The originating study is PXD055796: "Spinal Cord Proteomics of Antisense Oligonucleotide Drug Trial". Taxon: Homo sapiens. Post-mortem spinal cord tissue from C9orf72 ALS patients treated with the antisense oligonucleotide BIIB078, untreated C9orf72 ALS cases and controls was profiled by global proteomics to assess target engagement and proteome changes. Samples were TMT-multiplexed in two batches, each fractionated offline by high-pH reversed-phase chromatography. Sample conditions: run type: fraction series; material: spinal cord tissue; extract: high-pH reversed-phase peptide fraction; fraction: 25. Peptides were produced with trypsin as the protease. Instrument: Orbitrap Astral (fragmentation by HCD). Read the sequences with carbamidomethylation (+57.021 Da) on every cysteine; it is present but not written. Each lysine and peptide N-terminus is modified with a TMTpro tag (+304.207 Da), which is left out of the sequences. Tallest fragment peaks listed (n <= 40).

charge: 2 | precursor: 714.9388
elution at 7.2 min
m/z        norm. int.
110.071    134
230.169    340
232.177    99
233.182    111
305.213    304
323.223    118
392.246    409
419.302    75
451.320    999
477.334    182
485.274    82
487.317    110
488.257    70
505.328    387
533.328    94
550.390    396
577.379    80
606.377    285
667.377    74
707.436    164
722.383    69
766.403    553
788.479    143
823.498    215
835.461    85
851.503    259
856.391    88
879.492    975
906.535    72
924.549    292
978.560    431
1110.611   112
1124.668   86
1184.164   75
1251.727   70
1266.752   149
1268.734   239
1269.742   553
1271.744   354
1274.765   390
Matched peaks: 305.213 [tag ion] | 392.246 [b1] | 451.320 [y1] | 477.334 [a2] | 487.317 [b2-18] | 488.257 [internal-LTCL] | 505.328 [b2] | 550.390 [y2] | 606.377 [b3] | 766.403 [b4] | 823.498 [y4] | 879.492 [b5] | 906.535 [y5-18] | 924.549 [y5] | 978.560 [b6]
Sequence: SLTCLVK
Certainty: confident, 99%
Modified residues: only the fixed ones
Elemental formula: C51[13C]14H115N11[15N]4O17S
Precursor error: -2.6 ppm
Share of listed intensity explained: 58%
Measured neutral mass: 1427.863 Da